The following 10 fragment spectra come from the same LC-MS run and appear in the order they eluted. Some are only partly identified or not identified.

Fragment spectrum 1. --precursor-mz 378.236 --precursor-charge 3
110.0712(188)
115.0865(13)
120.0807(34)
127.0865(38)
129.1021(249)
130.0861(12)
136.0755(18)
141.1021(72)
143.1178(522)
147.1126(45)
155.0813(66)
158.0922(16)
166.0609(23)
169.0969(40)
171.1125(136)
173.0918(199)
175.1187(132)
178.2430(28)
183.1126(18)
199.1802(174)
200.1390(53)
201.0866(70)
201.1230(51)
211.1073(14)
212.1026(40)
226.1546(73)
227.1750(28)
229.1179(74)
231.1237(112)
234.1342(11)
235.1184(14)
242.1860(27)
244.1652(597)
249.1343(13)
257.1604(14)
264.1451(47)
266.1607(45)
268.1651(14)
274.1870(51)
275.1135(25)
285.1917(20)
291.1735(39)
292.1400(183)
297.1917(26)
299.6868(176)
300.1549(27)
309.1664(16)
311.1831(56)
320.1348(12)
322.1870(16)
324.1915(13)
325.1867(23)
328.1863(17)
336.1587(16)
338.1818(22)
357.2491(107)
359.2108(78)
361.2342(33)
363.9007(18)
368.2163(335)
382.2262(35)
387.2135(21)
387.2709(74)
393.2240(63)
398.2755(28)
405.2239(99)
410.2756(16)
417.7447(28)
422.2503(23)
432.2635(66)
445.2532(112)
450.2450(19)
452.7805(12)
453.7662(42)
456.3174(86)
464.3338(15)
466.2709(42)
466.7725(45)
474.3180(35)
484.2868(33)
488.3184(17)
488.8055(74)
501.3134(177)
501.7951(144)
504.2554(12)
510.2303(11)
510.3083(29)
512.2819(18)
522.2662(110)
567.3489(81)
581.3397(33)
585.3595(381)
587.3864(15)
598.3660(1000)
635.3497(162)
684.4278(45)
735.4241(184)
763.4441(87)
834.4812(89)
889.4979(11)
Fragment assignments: y5 (598.3660); y6^2 (368.2163); immonium H (110.0712); y6 (735.4241); y4 (501.3134); y5^2 (299.6868); a2 (199.1802); y8-NH3^2 (501.7951); y1 (175.1187); y7-NH3^2 (445.2532); y3 (387.2709); y2 (274.1870); y7^2 (453.7662); y5-NH3^2 (291.1735); y4-NH3 (484.2868); y5-NH3 (581.3397); y8^2 (510.3083); b2 (227.1750); b3 (398.2755); internal PNI (325.1867); internal LK[Carbamyl]H (422.2503); y1-NH3 (158.0922); y2-NH3 (257.1604); y7-NH3 (889.4979)
Interpretation: LLK[Carbamyl]HPNIVR
How sure: moderate, 70%
Alternative assignments: [Carbamyl]-LLKHPNIVR, very weak, 15%

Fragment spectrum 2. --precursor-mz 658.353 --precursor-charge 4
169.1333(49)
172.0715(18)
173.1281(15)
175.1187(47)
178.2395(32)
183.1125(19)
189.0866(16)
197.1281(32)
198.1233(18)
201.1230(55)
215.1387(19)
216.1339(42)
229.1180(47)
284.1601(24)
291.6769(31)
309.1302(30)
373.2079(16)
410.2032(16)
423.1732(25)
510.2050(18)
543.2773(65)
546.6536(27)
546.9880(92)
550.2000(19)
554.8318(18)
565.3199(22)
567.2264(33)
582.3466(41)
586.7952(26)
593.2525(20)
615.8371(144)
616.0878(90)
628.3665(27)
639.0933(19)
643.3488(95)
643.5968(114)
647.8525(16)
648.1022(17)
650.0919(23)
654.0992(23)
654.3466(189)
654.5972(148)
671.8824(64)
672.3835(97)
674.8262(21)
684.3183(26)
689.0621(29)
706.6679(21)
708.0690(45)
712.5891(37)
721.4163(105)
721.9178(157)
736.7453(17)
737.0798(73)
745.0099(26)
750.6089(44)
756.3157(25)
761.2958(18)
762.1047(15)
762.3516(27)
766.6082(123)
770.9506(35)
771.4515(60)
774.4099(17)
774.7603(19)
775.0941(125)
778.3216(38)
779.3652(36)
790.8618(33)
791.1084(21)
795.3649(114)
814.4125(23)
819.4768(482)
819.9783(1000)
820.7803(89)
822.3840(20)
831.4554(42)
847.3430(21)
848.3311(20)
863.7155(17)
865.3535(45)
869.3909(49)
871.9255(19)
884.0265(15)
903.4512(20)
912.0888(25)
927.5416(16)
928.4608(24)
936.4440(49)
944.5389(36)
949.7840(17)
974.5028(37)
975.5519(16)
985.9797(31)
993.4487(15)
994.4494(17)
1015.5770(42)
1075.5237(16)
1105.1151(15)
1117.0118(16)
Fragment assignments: y16^2 (819.4768); y14^2 13C (721.9178); y14^2 (721.4163); y13^2 13C (672.3835); y13^2 (671.8824); y15^2 13C (771.4515); y1 (175.1187); b8 (865.3535); y5 (582.3466); b7 (778.3216); y15^2 (770.9506); b5 (567.2264); y5^2 (291.6769); b2 (309.1302); y16^3 (546.6536); y12^2 (628.3665); b3 (423.1732); precursor-NH3^4 (654.0992); y5-NH3 (565.3199); b8-H2O (847.3430); b8-NH3 (848.3311); y23^3 (774.7603); b5-NH3 (550.2000); b1 (172.0715); y11^2 (554.8318); b4 (510.2050); b7-NH3 (761.2958); b9 13C (994.4494); y22^3 (736.7453); y19-NH3^2 (975.5519); b9 (993.4487)
Interpretation: [Carbamyl]-QHNSGPNSKPVVSFIAGLTAPPGRR
How sure: strong, 85%
Modifications: carbamylation on the N-terminus
Chemical formula: C114H184N38O34
Protein: Succinate--CoA ligase [ADP/GDP-forming] subunit alpha, mitochondrial (SUCLG1, P53597)

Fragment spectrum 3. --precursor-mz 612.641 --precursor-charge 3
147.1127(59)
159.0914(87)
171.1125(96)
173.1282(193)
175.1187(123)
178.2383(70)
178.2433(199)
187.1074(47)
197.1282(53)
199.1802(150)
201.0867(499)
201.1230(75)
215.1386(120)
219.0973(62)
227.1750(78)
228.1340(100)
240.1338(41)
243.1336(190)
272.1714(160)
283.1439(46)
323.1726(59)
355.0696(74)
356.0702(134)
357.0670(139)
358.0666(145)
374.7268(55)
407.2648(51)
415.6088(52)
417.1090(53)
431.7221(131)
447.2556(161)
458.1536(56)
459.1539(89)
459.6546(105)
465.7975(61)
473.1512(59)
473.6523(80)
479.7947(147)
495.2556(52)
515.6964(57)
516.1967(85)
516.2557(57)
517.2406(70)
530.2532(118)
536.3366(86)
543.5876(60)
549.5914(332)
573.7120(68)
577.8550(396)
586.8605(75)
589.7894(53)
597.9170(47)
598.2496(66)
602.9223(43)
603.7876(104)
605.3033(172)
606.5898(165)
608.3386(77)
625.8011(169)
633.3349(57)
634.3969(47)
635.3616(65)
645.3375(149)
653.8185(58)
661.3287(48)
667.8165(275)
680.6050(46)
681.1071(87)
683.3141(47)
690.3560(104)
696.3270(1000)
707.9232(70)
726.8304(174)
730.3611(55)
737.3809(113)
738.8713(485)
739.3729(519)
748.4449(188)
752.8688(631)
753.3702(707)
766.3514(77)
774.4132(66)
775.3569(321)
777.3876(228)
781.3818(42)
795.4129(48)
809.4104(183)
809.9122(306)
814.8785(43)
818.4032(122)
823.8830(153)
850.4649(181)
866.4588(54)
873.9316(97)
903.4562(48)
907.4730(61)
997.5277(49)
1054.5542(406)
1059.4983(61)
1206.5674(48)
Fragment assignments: b12^2 (696.3270); b13^2 13C (753.3702); b13^2 (752.8688); y2-H2O (201.0867); y14-NH3^2 (775.3569); b14^2 13C (809.9122); b11^2 (667.8165); b14^2 (809.4104); b5 (605.3033); b9^2 (530.2532); b10^2 (603.7876); b15^2 (873.9316); y2 (219.0973); b9 (1059.4983); b10 (1206.5674)
Interpretation: LRGYDYGPHFQGILEA
How sure: very strong, 99%
Modifications: none
Chemical formula: C85H122N22O24
Protein: Fatty acid synthase (FASN, P49327)
Specificity: one end was not made by the enzyme

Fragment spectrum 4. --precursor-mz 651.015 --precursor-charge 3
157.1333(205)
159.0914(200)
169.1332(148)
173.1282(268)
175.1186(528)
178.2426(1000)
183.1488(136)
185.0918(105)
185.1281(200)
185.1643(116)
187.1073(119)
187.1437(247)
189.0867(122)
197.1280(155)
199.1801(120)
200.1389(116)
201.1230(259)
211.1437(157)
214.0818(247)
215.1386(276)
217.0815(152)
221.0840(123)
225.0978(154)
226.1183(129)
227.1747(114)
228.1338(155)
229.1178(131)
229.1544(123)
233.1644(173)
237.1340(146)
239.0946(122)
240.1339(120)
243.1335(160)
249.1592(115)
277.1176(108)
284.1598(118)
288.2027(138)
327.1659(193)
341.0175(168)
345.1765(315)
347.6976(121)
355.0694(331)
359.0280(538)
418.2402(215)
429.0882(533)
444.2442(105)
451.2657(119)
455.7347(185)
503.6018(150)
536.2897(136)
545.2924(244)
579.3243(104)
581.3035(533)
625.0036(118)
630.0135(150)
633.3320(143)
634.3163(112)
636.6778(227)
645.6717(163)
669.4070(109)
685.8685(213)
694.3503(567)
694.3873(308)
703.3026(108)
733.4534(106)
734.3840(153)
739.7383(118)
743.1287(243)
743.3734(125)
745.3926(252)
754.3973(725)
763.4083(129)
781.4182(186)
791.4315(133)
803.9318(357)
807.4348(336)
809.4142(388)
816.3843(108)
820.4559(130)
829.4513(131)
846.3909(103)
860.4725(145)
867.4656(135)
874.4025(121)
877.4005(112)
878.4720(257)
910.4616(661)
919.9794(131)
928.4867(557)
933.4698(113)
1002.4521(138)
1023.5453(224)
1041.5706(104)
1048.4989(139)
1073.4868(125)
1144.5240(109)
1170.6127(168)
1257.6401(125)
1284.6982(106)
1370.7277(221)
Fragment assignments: y12^2 (754.3973); y7 (910.4616); b8 (928.4867); b5 (581.3035); y1 (175.1186); y6 (809.4142); y13^2 (803.9318); b3 (345.1765); y5 (694.3873); y12-H2O^2 (745.3926); b2-H2O (214.0818); y8 (1023.5453); b12 (1370.7277); y3 (418.2402); b12^2 (685.8685); b3-H2O (327.1659); b7 (781.4182); y7^2 (455.7347); y9 (1170.6127); y14^2 (860.4725); y13^3 (536.2897); b7-H2O (763.4083); b11 (1257.6401); y5^2 (347.6976); internal TLVH (451.2657); b4 (444.2442); b9 (1041.5706)
Interpretation: [Carbamyl]-STLVHSLFLTDLYKDR
How sure: moderate, 75%

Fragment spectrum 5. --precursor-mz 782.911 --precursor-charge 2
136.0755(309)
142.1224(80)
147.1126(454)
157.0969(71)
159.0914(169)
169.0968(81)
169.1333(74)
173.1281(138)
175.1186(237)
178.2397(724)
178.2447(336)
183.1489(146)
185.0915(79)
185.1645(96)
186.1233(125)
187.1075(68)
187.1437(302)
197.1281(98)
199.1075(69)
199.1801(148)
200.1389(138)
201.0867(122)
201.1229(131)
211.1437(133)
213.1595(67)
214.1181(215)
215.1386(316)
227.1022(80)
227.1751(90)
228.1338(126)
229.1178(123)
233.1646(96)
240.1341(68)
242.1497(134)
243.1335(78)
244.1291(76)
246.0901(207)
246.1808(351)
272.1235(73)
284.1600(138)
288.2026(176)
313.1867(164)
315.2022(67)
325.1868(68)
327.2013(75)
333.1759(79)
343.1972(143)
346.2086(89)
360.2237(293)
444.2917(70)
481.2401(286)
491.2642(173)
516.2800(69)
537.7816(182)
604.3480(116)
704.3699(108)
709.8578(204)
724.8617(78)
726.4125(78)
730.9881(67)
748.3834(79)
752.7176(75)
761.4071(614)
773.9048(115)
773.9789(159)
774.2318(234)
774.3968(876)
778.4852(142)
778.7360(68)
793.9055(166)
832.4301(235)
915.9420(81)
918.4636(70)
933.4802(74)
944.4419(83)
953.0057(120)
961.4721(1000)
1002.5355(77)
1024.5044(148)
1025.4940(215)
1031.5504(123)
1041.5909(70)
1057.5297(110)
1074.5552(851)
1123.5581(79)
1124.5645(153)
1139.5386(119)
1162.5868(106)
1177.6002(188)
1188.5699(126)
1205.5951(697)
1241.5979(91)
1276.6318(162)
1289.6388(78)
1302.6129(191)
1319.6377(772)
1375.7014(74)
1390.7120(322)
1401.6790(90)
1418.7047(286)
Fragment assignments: b7 (961.4721); precursor-NH3^2 (774.3968); b8 (1074.5552); b10 (1319.6377); b9 (1205.5951); y1 (147.1126); y2 (246.1808); y11-H2O (1390.7120); internal EL-CO (215.1386); immonium Y (136.0755); y3 (360.2237); b7^2 (481.2401); b11 (1418.7047); b6 (832.4301); internal NV (214.1181); internal MN (246.0901); b11^2 (709.8578); b10-NH3 (1302.6129); a9 (1177.6002); b8^2 (537.7816); y4 (491.2642); y8 (1024.5044); y3-NH3 (343.1972); b9-NH3 (1188.5699); internal NV-CO (186.1233); y9 (1139.5386); y5 (604.3480); precursor-H2O^2 (773.9048); b8-NH3 (1057.5297); b5 (704.3699); b11-NH3 (1401.6790); b7-NH3 (944.4419); internal EL (243.1335); a7 (933.4802); b1 (157.0969)
Interpretation: [Carbamyl]-LLRDYQELMNVK
How sure: weak, 50%

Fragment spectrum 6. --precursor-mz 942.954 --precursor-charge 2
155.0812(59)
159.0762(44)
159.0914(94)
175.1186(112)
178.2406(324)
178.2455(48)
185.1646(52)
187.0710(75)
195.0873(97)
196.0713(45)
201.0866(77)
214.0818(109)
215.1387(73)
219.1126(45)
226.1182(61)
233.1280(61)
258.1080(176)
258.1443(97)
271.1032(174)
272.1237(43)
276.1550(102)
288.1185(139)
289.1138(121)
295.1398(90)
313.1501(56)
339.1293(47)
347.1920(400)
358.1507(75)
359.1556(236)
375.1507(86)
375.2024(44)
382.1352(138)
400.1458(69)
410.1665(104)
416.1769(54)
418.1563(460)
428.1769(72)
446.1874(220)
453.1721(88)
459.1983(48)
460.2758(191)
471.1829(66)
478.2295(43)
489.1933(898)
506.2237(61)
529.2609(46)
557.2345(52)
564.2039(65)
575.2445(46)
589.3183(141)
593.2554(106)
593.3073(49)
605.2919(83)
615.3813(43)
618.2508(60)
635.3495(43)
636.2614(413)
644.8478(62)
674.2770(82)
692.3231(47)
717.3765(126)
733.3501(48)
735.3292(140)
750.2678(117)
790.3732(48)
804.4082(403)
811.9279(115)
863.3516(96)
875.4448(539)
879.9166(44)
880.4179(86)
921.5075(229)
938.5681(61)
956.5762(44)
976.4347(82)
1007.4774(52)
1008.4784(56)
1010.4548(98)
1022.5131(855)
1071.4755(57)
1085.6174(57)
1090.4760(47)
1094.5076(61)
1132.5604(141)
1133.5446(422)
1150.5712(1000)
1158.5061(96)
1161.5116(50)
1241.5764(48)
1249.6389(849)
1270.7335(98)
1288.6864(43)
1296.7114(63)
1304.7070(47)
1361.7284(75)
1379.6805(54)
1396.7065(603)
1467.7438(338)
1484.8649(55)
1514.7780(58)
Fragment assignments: y10 (1150.5712); b5 (489.1933); y9 (1022.5131); y11 (1249.6389); y12 (1396.7065); y8 (875.4448); b4 (418.1563); y10-NH3 (1133.5446); b6 (636.2614); y7 (804.4082); y3 (347.1920); y13 (1467.7438); internal TGEA (359.1556); y4 (460.2758); internal QE (258.1080); b3-H2O (271.1032); y5 (589.3183); y10-H2O (1132.5604); b7 (735.3292); internal TGE (288.1185); y6 (717.3765); b3 (289.1138); b2-H2O (214.0818); y2 (276.1550); b9 (1010.4548); y2-H2O (258.1443); internal EA (201.0866); internal GE (187.0710); b4-H2O (400.1458); b5-H2O (471.1829); b6-H2O (618.2508); internal ASQE (416.1769); y12-NH3 (1379.6805); internal AF (219.1126); internal FVQ (375.2024); internal TG (159.0762)
Interpretation: [Carbamyl]-STGEAFVQFASQEIAEK
How sure: strong, 85%
Modifications: carbamylation on the N-terminus
Chemical formula: C82H125N21O30

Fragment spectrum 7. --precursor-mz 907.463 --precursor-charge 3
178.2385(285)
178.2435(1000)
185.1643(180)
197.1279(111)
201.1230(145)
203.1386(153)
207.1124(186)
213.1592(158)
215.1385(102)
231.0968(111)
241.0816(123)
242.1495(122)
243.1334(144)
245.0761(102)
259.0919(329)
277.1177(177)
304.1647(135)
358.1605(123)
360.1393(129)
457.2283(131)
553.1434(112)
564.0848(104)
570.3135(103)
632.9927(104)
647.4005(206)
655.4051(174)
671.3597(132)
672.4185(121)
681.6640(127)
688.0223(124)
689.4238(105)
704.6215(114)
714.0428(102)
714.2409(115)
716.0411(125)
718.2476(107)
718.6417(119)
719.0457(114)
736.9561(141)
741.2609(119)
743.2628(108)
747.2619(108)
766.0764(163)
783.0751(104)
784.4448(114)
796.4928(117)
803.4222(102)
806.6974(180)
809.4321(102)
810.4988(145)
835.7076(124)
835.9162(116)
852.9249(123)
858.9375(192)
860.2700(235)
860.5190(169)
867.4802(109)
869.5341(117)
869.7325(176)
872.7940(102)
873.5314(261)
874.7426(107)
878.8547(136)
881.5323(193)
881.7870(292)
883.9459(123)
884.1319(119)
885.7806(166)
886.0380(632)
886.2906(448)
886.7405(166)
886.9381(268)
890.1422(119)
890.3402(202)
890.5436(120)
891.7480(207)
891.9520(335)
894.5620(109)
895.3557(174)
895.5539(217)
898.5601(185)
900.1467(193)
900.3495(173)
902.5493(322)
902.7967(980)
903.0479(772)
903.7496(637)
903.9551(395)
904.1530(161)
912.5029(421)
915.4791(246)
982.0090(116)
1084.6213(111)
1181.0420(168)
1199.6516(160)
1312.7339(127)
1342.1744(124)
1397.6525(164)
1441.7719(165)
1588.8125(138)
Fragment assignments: b16^2 (915.4791); b15^2 (858.9375); a2 (185.1643); b13 (1441.7719); b11 (1199.6516); b2 (213.1592); y2 (203.1386); b14 (1588.8125); b6 (671.3597); b4 (457.2283); b12 (1312.7339); b7 (784.4448); b10 (1084.6213); b8-H2O (867.4802); b5 (570.3135)
Interpretation: VLDELTLTKADLEM[Oxidation]QIESLTEELA
How sure: strong, 90%
Modifications: oxidation on M14
Chemical formula: C117H198N26O45S
Protein: Keratin, type I cytoskeletal 10 (KRT10, P13645)
Specificity: one end was not made by the enzyme

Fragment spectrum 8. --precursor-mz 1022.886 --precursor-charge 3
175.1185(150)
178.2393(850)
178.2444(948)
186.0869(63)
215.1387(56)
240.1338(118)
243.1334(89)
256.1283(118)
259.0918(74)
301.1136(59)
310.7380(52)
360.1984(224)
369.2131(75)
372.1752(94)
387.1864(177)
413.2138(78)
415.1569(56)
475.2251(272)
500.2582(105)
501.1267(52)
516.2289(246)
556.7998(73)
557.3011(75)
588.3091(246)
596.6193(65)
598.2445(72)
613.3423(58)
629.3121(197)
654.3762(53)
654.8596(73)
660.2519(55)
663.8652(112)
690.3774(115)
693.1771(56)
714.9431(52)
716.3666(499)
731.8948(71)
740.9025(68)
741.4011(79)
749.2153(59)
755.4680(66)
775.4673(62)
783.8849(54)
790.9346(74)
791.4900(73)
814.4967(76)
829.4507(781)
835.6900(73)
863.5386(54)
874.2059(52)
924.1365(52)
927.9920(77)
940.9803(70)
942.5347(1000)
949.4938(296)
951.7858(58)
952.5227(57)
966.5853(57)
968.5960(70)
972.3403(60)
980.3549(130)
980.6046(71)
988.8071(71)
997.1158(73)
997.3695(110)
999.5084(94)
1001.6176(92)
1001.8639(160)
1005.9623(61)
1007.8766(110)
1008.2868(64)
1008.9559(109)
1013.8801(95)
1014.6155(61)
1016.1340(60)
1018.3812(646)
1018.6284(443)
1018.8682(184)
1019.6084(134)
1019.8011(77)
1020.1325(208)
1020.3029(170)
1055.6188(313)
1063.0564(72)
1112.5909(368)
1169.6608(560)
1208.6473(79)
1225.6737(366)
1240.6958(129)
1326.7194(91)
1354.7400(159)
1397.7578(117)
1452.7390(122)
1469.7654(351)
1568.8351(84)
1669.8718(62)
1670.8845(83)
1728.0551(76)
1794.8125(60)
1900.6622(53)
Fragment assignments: y8 (942.5347); y7 (829.4507); y10 (1169.6608); y6 (716.3666); b9 (1112.5909); b10 (1225.6737); y13 (1469.7654); y9 (1055.6188); b17^2 (949.4938); y4 (475.2251); y5 (588.3091); b4 (516.2289); y3 (360.1984); b5 (629.3121); b3 (387.1864); y12 (1354.7400); y1 (175.1185); y11 (1240.6958); y13-NH3 (1452.7390); b2-H2O (240.1338); b12 (1397.7578); b12-H2O^2 (690.3774); b11^2 (663.8652); b8^2 (500.2582); internal IEE (372.1752); b8 (999.5084); b11 (1326.7194); internal IE (243.1334); y14 (1568.8351); y15 13C (1670.8845); b13-NH3^2 (741.4011); b10-NH3 (1208.6473); internal NANI (413.2138); b9^2 13C (557.3011); internal EE (259.0918); b14-NH3^2 (790.9346); b11-H2O^2 (654.8596); b9^2 (556.7998); b19^2 (1063.0564); b17-NH3^2 (940.9803); b13-H2O^2 (740.9025); internal NA (186.0869); y15 (1669.8718); internal DNA (301.1136); b10^2 (613.3423); internal LT (215.1387); internal DNAN (415.1569)
Interpretation: [Carbamyl]-TIEELQNKILTATVDNANILLQIDNAR
How sure: strong, 85%
Modifications: carbamylation on the N-terminus
Chemical formula: C131H224N38O46
Protein: Keratin, type I cytoskeletal 17 (KRT17, Q04695)

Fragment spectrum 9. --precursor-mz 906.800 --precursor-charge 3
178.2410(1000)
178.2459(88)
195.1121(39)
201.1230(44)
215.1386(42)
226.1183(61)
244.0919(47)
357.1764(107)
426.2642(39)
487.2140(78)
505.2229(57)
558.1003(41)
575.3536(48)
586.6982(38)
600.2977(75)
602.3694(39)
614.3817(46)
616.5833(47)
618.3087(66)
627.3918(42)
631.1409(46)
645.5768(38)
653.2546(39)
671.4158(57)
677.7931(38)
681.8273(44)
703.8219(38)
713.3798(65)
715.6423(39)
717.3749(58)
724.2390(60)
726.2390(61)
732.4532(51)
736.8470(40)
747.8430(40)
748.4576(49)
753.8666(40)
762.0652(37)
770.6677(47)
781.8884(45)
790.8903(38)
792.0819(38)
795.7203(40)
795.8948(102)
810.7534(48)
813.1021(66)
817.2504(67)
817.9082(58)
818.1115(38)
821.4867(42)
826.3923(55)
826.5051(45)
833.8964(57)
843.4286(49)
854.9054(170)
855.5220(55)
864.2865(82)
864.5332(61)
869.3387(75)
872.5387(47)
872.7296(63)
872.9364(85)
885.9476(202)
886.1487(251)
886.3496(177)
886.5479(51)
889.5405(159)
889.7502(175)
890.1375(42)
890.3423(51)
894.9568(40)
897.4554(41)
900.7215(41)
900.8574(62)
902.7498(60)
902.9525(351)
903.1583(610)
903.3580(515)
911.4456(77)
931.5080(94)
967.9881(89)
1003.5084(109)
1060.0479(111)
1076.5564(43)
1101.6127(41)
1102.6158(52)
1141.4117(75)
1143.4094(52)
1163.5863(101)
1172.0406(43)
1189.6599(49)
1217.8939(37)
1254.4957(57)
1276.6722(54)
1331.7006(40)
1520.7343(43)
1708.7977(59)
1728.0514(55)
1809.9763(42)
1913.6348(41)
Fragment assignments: y15^2 (854.9054); y19^2 (1060.0479); y18^2 (1003.5084); y10 (1163.5863); y17^2 (967.9881); b4 (487.2140); y16^2 (911.4456); b5 (600.2977); b6 (713.3798); b2-H2O (226.1183); y15 (1708.7977); y14^2 (826.3923); y11 (1276.6722); y5 (575.3536); y9 (1076.5564); y13 (1520.7343)
Interpretation: [Carbamyl]-SLQDIIAILGMDELSEEDKLTVSR
How sure: moderate, 75%

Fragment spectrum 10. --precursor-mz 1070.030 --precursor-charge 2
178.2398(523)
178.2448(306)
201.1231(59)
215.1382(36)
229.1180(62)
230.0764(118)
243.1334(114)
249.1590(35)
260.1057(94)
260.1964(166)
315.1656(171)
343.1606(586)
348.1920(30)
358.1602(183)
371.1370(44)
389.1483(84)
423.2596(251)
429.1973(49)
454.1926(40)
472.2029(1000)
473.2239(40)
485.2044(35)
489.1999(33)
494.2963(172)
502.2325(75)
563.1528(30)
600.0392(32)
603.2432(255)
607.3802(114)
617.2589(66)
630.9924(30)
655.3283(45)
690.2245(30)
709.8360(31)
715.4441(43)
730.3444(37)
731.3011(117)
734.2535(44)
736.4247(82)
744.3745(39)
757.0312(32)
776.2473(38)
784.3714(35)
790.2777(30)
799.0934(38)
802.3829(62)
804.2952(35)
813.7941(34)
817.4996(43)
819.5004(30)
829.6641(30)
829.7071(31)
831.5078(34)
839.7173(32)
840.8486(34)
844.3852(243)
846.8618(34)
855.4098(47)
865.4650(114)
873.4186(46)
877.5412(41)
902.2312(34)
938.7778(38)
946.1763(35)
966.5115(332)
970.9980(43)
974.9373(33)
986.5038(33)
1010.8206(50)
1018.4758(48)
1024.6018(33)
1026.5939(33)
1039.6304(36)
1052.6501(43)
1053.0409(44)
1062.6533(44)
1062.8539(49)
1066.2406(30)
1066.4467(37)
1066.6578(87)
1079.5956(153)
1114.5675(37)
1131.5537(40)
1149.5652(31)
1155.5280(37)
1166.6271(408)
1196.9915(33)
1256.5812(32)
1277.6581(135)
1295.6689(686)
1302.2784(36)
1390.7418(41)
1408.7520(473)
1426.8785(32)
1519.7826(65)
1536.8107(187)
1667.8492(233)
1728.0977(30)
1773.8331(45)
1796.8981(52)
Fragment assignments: b4 (472.2029); y11 (1295.6689); b3 (343.1606); y12 (1408.7520); y10 (1166.6271); y8 (966.5115); b5 (603.2432); y3 (423.2596); b7 (844.3852); y14 (1667.8492); y13 (1536.8107); internal DLE (358.1602); y4 (494.2963); a3 (315.1656); y2 (260.1964); y9 (1079.5956); y11-H2O (1277.6581); b2 (230.0764); b6 (731.3011); y7 (865.4650); internal LE (243.1334); y5 (607.3802); internal MQ (260.1057); internal EMQ (389.1483); y6 (736.4247); internal LEMQ (502.2325); y13-NH3 (1519.7826); internal DL (229.1180); internal SL (201.1231); y15 (1796.8981); internal EMQ-H2O (371.1370); y12-H2O (1390.7418); internal LTEE (473.2239); b4-H2O (454.1926); b10-H2O (1155.5280); internal LT (215.1382); internal DLEM (489.1999); b11-H2O (1256.5812); internal LAY (348.1920)
Interpretation: [Carbamyl]-ADLEMQIESLTEELAYLK
How sure: strong, 90%
Modifications: carbamylation on the N-terminus
Chemical formula: C93H151N21O34S
Protein: Keratin, type I cytoskeletal 10 (KRT10, P13645)

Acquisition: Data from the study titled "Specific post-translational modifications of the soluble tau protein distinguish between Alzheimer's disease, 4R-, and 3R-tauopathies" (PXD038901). Sample: Homo sapiens. Sarkosyl fractionation of cortex; soluble tau immunoprecipitated (HJ8.7), insoluble pellet urea-solubilised; trypsin digestion; nanoLC C18, Orbitrap Fusion Lumos, DDA HCD for PTMs and SureQuant PRM with AQUA peptides for isoforms. Recorded for this sample: material: post mortem brain cortex. Enzymatic digestion was performed using trypsin. Spectra were acquired by HCD fragmentation; the instrument was Orbitrap Fusion Lumos.